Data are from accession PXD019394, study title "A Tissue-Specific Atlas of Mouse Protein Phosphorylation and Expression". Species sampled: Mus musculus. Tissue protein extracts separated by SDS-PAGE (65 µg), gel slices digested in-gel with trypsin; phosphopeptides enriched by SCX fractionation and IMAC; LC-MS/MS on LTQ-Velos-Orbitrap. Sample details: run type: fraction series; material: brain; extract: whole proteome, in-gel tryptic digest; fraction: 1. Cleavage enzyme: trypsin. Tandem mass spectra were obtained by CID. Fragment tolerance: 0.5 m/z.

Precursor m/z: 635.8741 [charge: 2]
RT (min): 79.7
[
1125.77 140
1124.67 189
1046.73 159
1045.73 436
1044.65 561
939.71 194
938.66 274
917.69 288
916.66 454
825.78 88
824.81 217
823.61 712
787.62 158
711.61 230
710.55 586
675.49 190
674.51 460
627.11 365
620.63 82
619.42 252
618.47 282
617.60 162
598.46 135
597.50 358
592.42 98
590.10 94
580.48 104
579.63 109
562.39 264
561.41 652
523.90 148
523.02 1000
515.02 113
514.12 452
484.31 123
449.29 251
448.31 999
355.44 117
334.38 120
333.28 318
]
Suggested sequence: LLQELLLDWK
Confidence: 0.99
Other candidates: -
Bonds covered: 9 of 9
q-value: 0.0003
Source protein: Lysosomal-trafficking regulator (Lyst, P97412)
Protein's organism: Mus musculus
Precursor neutral mass: 1269.734 Da
Order taken from the database: none
Annotated peaks:
333.28	y_2
355.44	b_3
448.31	y_3
449.29	y_3 iso1
484.31	b_4
523.02	y_8++
561.41	y_4
562.39	y_4 iso1
579.63	y_9++
597.50	b_5
598.46	b_5 iso1
627.11	parent-H2O++
674.51	y_5
675.49	y_5 iso1
710.55	b_6
711.61	b_6 iso1
787.62	y_6
823.61	b_7
916.66	y_7
917.69	y_7 iso1
938.66	b_8
939.71	b_8 iso1
1044.65	y_8
1045.73	y_8 iso1
1124.67	b_9
1125.77	b_9 iso1